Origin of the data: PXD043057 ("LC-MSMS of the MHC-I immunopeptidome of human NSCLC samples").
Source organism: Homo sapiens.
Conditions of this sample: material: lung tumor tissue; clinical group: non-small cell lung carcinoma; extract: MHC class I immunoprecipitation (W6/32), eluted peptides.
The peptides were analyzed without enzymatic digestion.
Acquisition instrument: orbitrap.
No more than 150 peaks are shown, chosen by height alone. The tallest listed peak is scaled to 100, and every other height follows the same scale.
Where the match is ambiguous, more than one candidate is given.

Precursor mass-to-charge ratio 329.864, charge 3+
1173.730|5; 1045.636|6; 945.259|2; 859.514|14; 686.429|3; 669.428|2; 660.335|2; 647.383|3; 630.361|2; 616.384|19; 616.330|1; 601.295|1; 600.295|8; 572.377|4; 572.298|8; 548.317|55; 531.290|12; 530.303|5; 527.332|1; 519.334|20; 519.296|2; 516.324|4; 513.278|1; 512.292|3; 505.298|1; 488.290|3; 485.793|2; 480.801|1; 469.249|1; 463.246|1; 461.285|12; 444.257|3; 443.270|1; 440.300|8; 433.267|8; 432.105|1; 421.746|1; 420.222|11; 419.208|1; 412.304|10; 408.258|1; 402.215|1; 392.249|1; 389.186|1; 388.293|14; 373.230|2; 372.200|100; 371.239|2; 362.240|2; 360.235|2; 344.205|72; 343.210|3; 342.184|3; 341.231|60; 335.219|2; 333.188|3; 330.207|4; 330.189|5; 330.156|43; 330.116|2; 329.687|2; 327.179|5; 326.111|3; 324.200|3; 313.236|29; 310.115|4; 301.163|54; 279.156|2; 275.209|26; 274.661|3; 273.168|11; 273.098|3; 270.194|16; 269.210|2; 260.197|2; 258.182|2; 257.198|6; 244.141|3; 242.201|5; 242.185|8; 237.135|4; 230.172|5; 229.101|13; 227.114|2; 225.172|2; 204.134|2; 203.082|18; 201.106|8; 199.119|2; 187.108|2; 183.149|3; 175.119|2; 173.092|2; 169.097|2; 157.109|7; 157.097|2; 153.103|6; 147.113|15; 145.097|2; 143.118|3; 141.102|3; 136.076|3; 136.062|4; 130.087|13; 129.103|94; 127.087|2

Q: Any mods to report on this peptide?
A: None to report.

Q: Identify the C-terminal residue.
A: It is lysine (K).

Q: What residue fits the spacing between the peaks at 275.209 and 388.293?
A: Measured gap 113.084 versus residue mass 113.084: a match to leucine or isoleucine (L/I).

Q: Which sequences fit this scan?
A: RSGAPMIKK (high, 99%)

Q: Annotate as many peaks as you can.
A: y1-H2O (129.103), y1-NH3 (130.087), y1 (147.113), b2-NH3 (227.114), b2 (244.141), y2-H2O (257.198), y2-NH3 (258.182), a3 (273.168), y2 (275.209), b3 (301.163), internal PMI (342.184), a4 (344.205), b4 (372.200), internal MIK (373.230), y3 (388.293), b5 (469.249), y4 (519.334), a6 (572.298), b6 (600.295), b6 13C (601.295), y5 (616.384)
Looks chimeric with: RLAVSTRGK (3+, m/z 329.87): y2 (204.134), b2 (270.194), b3 (341.231), y3 (360.235), b4 (440.300), y4 (461.285), b5 (527.332), y5 (548.317), y6 (647.383)